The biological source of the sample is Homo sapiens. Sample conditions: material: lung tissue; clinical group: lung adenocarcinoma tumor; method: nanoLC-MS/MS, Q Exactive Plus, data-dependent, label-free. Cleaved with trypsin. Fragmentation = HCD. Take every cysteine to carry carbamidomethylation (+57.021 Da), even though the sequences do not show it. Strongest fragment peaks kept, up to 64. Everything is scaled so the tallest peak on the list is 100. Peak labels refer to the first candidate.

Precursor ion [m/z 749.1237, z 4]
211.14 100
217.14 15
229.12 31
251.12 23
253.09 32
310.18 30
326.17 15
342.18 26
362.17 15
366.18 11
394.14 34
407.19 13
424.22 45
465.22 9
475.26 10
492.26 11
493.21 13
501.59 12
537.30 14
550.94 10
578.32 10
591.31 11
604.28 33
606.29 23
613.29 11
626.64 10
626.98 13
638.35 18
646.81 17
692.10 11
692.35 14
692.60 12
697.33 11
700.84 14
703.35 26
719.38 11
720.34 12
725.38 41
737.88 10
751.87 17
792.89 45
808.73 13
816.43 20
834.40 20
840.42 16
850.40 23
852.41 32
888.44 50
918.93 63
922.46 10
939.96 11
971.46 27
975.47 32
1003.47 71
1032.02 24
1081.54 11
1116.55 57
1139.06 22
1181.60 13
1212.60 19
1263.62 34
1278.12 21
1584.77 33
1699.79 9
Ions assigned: 211.14 internal LP | 229.12 b2 | 253.09 internal HD | 310.18 y2 | 326.17 b3 | 342.18 internal PIM | 362.17 internal FDV | 366.18 internal IHD | 394.14 internal MFD | 407.19 y3-17 | 424.22 y3 | 493.21 internal MFDV | 537.30 y4 | 604.28 internal PIMFD | 626.64 b16^3+ | 626.98 b16^3+ M+1 | 638.35 y5 | 692.10 y23^4+ | 692.35 y23^4+ M+1 | 692.60 y23^4+ M+2 | 697.33 internal PSHFLN(deam) | 700.84 y11^2+ | 703.35 internal PIMFDV | 725.38 y6 | 792.89 y13^2+ | 808.73 y20^3+ | 850.40 y14^2+ | 852.41 y21^3+ | 888.44 y7 | 918.93 y15^2+ | 922.46 y23^3+ | 975.47 y16^2+ | 1003.47 y8 | 1032.02 y17^2+ | 1081.54 y18^2+ | 1116.55 y9 | 1139.06 y19^2+ | 1212.60 y20^2+ | 1263.62 y10 | 1278.12 y21^2+ | 1584.77 y13 | 1699.79 y14
Best hit: DLPIMFDVLIHDPSHFLN(deam)YSTINYK, probability 99%
PTMs: deamidation on N18 | Calculated monoisotopic mass: 2992.4681 Da | Mass error: -0.8 ppm | Explained intensity: 78% | Cleavages seen: 21 of 24 | Protein match: Transmembrane glycoprotein NMB (GPNMB, Q14956) | Protein's organism: Homo sapiens | Neutral mass: 2992.466 Da | Residues whose order the peaks leave open: D1-L2, P13-S14, Y24-K25